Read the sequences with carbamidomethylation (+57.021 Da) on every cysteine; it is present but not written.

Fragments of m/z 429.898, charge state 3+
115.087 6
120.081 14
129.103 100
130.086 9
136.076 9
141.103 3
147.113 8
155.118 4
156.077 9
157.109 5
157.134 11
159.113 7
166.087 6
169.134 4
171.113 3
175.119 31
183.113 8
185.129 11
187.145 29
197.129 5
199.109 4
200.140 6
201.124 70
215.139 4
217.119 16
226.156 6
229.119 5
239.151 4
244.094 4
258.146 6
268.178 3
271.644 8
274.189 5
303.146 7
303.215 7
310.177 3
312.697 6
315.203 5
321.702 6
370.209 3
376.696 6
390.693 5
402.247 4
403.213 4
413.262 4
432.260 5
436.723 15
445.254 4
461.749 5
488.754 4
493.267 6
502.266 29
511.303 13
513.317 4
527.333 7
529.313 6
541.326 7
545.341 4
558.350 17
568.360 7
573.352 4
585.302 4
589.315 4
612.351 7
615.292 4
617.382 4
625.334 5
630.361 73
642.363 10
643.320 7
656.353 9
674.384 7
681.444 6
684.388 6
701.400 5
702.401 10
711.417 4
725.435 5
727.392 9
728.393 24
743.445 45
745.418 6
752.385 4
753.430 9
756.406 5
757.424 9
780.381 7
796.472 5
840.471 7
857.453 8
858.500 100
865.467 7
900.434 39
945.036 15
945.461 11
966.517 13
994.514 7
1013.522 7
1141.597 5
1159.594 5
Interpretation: KTIAKRDGDHF
Confidence: probable
Formula: C56H90N18O17
Matched intensity: 6%
Backbone bonds with an ion: 4 of 10
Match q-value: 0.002
Protein's organism: Caenorhabditis elegans
Neutral mass: 1286.672 Da
Residues whose order the peaks leave open: T2-I3, A4-D9
Annotated peaks: 120.08 -> Imm-F, 166.09 -> y(1), 303.15 -> y(2), 493.27 -> b(9)++, 681.44 -> b(6)-NH3, 796.47 -> b(7)-NH3, 945.46 -> y(8), 1141.60 -> y(10)-H2O, 1159.59 -> y(10)

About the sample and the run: The sample was prepared from Caenorhabditis elegans. Conditions of this sample: strain: syp-4::ha(ie29); gfp::cosa-1(meIs8); genotype: HA-tagged SYP-4, GFP-tagged COSA-1; material: meiotic nuclei from germline; time: young adult (48 hours after L1); medium: peptone-enriched nematode growth medium with E. coli OP50; treatment: bait: anti-HA antibody (SYP-4::HA); extract: anti-HA immunoprecipitation, in-gel digestion. Digestion enzyme: chymotrypsin.